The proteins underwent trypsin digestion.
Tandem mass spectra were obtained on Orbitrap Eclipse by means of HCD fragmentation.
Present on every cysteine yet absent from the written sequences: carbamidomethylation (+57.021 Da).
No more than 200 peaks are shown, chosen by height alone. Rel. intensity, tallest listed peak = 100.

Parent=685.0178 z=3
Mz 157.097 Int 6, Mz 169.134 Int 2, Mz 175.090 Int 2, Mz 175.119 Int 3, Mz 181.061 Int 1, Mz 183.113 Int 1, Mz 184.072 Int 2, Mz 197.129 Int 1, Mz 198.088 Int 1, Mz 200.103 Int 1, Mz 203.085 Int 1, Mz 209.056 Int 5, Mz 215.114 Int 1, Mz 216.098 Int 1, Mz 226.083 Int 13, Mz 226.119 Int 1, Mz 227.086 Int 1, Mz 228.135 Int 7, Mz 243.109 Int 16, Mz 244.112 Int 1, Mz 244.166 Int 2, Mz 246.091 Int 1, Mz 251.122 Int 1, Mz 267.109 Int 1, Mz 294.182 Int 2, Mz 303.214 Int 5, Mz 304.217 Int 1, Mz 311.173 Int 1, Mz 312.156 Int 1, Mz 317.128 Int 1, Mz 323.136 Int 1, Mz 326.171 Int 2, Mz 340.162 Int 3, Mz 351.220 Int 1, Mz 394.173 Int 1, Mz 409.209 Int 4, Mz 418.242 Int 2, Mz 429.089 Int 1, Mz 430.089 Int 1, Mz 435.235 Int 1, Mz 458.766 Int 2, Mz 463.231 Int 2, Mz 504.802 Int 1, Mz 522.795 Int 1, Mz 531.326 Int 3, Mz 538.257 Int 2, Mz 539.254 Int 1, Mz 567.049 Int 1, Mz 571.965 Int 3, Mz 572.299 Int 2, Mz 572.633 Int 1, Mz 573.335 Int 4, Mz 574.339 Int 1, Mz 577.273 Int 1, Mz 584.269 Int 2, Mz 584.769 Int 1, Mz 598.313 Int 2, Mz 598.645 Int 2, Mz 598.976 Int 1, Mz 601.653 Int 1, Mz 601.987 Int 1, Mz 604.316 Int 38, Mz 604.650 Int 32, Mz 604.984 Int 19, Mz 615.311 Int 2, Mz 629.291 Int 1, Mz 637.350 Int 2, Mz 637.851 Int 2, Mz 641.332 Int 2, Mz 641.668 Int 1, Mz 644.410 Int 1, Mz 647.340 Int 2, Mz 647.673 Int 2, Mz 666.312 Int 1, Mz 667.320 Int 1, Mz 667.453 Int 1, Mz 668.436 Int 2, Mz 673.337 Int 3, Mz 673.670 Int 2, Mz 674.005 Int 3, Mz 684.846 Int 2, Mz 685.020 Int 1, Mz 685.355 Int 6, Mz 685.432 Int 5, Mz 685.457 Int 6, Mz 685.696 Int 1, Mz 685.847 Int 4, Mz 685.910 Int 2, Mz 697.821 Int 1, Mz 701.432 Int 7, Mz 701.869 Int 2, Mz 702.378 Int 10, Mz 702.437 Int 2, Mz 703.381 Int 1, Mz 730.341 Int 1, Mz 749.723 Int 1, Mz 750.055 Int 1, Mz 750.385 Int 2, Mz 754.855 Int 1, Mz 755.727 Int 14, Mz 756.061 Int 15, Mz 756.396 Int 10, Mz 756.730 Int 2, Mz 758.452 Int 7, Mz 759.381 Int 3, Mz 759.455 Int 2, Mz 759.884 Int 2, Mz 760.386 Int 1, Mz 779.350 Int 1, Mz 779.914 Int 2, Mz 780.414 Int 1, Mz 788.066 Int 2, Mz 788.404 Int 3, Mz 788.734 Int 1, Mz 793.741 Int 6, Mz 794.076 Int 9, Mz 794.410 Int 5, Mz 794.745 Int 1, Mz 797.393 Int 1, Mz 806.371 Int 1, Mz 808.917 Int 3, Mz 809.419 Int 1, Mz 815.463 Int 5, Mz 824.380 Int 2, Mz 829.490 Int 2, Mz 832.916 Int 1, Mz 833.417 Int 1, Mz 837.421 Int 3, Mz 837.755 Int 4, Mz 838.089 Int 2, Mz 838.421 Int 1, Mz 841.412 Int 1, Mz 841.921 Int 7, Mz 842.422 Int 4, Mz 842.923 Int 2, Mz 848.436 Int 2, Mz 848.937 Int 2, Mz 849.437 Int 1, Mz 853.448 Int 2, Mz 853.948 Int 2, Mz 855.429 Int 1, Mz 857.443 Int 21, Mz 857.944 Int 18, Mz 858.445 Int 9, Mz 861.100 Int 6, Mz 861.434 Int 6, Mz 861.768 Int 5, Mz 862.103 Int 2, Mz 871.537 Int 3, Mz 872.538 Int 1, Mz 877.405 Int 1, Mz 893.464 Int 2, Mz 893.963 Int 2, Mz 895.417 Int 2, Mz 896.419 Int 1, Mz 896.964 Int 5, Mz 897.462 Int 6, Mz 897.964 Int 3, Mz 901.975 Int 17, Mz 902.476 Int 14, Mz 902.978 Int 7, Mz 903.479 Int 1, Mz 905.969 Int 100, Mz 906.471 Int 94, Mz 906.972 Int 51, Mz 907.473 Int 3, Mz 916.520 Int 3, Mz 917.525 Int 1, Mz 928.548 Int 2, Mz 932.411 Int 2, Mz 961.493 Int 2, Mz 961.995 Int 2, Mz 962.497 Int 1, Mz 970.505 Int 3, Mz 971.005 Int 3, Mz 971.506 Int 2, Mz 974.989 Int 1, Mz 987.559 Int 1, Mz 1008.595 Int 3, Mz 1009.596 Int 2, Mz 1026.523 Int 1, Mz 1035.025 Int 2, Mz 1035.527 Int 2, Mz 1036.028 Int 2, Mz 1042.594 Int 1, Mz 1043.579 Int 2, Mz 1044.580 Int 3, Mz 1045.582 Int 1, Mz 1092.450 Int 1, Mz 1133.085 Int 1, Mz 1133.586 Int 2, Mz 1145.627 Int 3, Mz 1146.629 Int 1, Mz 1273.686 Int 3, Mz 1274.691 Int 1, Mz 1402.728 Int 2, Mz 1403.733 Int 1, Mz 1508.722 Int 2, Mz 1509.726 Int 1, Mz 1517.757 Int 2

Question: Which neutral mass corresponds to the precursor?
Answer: Using (m/z − 1.00728) × 3, the mass is 2052.032 Da.

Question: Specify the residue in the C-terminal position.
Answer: Lysine, written K.

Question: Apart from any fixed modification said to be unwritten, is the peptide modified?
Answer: Negative.

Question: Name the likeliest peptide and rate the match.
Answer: {"NQPPVDEGATGASQGLLDRK": 0.99}

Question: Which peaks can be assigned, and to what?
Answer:
- y18++, 905.969
- y18++ isotope, 906.471
- y18++ 2nd isotope, 906.972
- y18+++, 604.316
- y18+++ isotope, 604.650
- y17++, 857.443
- y18+++ 2nd isotope, 604.984
- y17++ isotope, 857.944
- b2, 243.109
- b2-NH3, 226.083
- y17++ 2nd isotope, 858.445
- y6, 701.432
- y18-H2O++ isotope, 897.462
- y18-H2O++, 896.964
- y2, 303.214
- internal-PPVD, 409.209
- y18-H2O++ 2nd isotope, 897.964
- y15++, 759.381
- y8, 916.520
- y11, 1145.627
- y10, 1044.580
- y4, 531.326
- y16++, 808.917
- y13, 1273.686
- b3, 340.162
- y18++ 3rd isotope, 907.473
- y17+++, 571.965
- y17+++ isotope, 572.299
- y14++, 701.869
- y14, 1402.728
- y17-H2O++ isotope, 848.937
- internal-PPV, 294.182
- internal-PV-CO, 169.134
- y17-H2O++, 848.436
- y15++ isotope, 759.884
- y13++, 637.350
- y19-NH3++ isotope, 961.995
- y7, 829.490
- y6 isotope, 702.437
- y19-NH3++, 961.493
- y15, 1517.757
- y8++, 458.766
- y3, 418.242
- y13++ isotope, 637.851
- y14 isotope, 1403.733
- b2 isotope, 244.112
- y17-H2O++ 2nd isotope, 849.437
- y10 isotope, 1045.582
- a2, 215.114
- internal-PVD, 312.156
- y16++ isotope, 809.419
- y13 isotope, 1274.691
- internal-SQ-H2O, 198.088
- y10++, 522.795
- internal-QP, 226.119
- internal-PV, 197.129
- y5, 644.410
- y19-NH3++ 2nd isotope, 962.497
- y11 isotope, 1146.629
- y9, 987.559
- y8 isotope, 917.525
- internal-SQ, 216.098
- y6++, 351.220
- b3-NH3, 323.136
- y17+++ 2nd isotope, 572.633
- b2-NH3 isotope, 227.086
- y15++ 2nd isotope, 760.386
- precursor+++, 685.020
- y2 isotope, 304.217
Likely co-fragmented peptide: GVAMNPVEHPFGGGNHQHIGKPSTIR, charge 4, m/z 685.10; its peaks: b2 157.097, y1 175.119, b3 228.135, y5 573.335, y7 758.452, y8 871.537, y9 1008.595